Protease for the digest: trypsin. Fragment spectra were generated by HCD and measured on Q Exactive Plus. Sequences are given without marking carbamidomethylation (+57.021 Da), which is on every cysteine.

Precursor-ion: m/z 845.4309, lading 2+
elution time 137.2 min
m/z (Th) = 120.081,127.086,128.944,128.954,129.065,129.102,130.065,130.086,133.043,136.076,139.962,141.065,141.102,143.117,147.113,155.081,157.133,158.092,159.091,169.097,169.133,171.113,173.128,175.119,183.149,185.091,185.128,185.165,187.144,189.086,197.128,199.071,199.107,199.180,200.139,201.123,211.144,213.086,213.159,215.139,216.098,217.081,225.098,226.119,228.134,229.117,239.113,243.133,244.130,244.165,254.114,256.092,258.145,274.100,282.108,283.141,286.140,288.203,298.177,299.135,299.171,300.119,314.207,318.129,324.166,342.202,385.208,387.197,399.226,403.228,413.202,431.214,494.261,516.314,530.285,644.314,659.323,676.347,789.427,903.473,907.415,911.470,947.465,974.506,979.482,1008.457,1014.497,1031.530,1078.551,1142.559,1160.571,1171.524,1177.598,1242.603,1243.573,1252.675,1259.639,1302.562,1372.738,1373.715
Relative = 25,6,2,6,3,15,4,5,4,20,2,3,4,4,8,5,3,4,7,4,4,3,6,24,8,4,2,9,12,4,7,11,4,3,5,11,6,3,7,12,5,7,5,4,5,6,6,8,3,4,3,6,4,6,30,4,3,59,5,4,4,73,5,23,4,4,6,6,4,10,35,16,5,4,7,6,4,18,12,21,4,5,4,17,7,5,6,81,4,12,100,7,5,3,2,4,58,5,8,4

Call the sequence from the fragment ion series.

With m/z 845.4309 and charge 2+, the precursor has a neutral mass of 1688.847 Da.

y ladder, starting at 19.018 for water plus a proton, read from the C-terminus:
y1 175.119: +156.101 = R
y2 288.203: +113.084 = L/I
y3 403.228: +115.025 = D
y4 516.314: +113.086 = L/I
y5 676.347: +160.033 = C(+57.02)
y6 789.427: +113.080 = L/I
y7 903.473: +114.046 = N
y8 974.506: +71.033 = A
y9 1031.530: +57.024 = G
y10 1160.571: +129.041 = E
y11 1259.639: +99.068 = V
Final y -> MH+: 430.22 = an unresolved gap

The b series goes from the N-terminus, and its starting value is a proton (1.007):
b2 217.081: +216.074 = a gap that could be D + T, or E + S
b3 318.129: +101.048 = T
b4 431.214: +113.085 = L/I
b5 530.285: +99.071 = V
b6 659.323: +129.038 = E

Reading, N- to C-terminus: {216.074}TLVEGANLCLDLR (unresolved stretches are given as masses). L stands for leucine or isoleucine, which have the same mass.

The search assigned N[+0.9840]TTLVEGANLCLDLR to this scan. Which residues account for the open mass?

Gap 216.074 -> N[+0.9840]T (216.075)
Calculated mass 1688.840 Da; observed 1688.847 Da.

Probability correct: 99%
Fragment annotation: 129.065 (internal GA), 133.043 (imm. C(cam)), 158.092 (y1-NH3), 175.119 (y1), 185.165 (internal LV-CO), 187.144 (internal TL-CO), 189.086 (a2), 197.128 (internal TL-H2O), 199.071 (b2-H2O), 200.139 (internal NL-CO), 201.123 (internal VE-CO), 213.159 (internal LV), 215.139 (internal TL), 217.081 (b2), 228.134 (internal NL), 229.117 (internal VE), 286.140 (internal VEG), 288.203 (y2), 299.171 (internal ANL), 300.119 (b3-H2O), 314.207 (internal TLV), 318.129 (b3), 342.202 (internal LVE), 399.226 (internal LVEG), 403.228 (y3), 413.202 (b4-H2O), 431.214 (b4), 516.314 (y4), 530.285 (b5), 659.323 (b6), 676.347 (y5), 789.427 (y6), 903.473 (y7), 974.506 (y8), 1031.530 (y9), 1142.559 (y10-H2O), 1160.571 (y10), 1242.603 (y11-NH3), 1259.639 (y11)